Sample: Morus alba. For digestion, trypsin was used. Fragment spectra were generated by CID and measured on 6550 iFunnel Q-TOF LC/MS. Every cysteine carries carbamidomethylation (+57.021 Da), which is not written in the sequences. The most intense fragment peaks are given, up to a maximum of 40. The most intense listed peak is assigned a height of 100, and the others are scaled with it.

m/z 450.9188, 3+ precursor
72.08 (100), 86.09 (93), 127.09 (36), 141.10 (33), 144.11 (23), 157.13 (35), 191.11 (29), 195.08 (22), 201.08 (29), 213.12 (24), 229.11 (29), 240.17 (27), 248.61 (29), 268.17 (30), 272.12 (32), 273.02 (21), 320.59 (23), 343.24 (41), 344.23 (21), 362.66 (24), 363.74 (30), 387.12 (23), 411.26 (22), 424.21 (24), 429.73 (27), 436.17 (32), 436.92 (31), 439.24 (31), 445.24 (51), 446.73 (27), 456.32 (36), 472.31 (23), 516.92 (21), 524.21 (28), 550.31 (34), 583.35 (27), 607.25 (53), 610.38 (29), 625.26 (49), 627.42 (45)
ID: AHGEETVK(carb)IPVK
Confidence: speculative, 35%
Next best: AHGEETVKIPVK(carb), speculative, 5%
Localization is not certain.
Ion assignments (top candidate): 72.08 [imm. V] | 86.09 [imm. L/I] | 343.24 [y3] | 362.66 [b7++] | 363.74 [y6++] | 445.24 [parent-NH3+++] | 456.32 [y4] | 524.21 [b5] | 607.25 [b6-H2O] | 610.38 [y5-NH3] | 625.26 [b6] | 627.42 [y5]